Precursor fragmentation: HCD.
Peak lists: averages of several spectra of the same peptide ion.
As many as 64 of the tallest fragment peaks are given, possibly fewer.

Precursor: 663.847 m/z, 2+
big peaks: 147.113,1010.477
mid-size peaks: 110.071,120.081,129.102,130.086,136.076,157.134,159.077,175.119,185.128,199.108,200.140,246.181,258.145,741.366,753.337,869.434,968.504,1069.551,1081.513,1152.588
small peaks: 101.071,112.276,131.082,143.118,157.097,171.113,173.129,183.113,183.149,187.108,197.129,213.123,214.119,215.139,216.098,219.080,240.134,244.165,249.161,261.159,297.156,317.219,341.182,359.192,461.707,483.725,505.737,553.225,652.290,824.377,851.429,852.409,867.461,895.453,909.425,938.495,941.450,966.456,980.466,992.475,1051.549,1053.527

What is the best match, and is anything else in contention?
TGVTVQSSLDAVK plus a sodium ion in place of a proton (+21.982 Da), site not determined [almost certain]

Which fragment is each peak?
1010.48 b10 | 147.11 y1 | 130.09 y1-NH3 | 129.10 y1-H2O | 159.08 b2 | 1069.55 y10 | 1081.51 b11 | 258.15 b3 | 869.43 y8 | 246.18 y2 | 968.50 y9 | 341.18 b4-H2O | 852.41 y8-NH3 | 1053.53 a11 | 171.11 internal AV | 317.22 y3 | 131.08 a2 | 359.19 b4 | 143.12 internal AV-CO | 216.10 internal QS | 101.07 imm. Q | 1051.55 y10-H2O | 240.13 b3-H2O | 851.43 y8-H2O | 157.10 internal GV | 992.48 b10-H2O

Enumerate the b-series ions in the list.
b2, b3, b4, b10 and b11.

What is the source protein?
4-hydroxy-tetrahydrodipicolinate reductase (dapB, P04036), residues 58 to 70.

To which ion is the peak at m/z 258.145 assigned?
It is b3 at m/z 258.145: the first 3 residues (TGV), charge 1+.